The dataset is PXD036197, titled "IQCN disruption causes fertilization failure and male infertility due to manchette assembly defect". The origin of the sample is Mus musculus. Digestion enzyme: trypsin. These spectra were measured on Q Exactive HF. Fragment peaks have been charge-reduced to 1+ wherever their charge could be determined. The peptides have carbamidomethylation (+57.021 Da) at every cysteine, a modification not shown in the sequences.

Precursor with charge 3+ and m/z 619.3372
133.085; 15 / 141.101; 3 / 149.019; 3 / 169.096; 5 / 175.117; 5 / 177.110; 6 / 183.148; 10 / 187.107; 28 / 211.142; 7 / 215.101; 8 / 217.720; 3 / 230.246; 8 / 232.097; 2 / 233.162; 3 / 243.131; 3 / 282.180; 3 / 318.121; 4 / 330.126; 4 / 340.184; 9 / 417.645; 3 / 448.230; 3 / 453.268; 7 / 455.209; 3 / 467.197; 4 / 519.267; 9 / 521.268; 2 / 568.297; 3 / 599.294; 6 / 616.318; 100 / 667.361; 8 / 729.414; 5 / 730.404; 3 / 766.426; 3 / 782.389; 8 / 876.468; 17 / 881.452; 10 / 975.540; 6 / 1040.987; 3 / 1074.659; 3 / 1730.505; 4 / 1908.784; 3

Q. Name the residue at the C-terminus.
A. R (arginine).

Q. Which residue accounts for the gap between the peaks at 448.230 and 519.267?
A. The separation is 71.037, consistent with alanine (A) at residue mass 71.037.

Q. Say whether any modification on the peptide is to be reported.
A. Nope.

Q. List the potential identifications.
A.
1. DVDPIELVVFLPALCR: 99%

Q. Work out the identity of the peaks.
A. {"int(PA-CO)": 141.101, "int(PA)": 169.096, "y1": 175.117, "int(PI-CO)": 183.148, "a2": 187.107, "int(PI)": 211.142, "b2": 215.101, "int(IE)": 243.131, "int(LPA)": 282.180, "y2-NH3": 318.121, "b3": 330.126, "int(PIE)": 340.184, "y3": 448.230, "int(PIEL)": 453.268, "int(DPIE)": 455.209, "y4": 519.267, "y5-NH3": 599.294, "y5": 616.318, "b7": 782.389, "y7": 876.468, "b8": 881.452, "y8": 975.540}

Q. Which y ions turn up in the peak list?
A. y1, y3, y4, y5, y7 and y8.

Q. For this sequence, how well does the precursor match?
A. The error is -0.9 ppm, given a calculated m/z of 619.3377.

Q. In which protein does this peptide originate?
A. Large ribosomal subunit protein eL8 (Rpl7a, P12970), residues 160 to 175.

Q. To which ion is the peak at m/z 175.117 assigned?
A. The peak at m/z 175.117 is assigned to y1, which represents the last residue (R), charge 1+.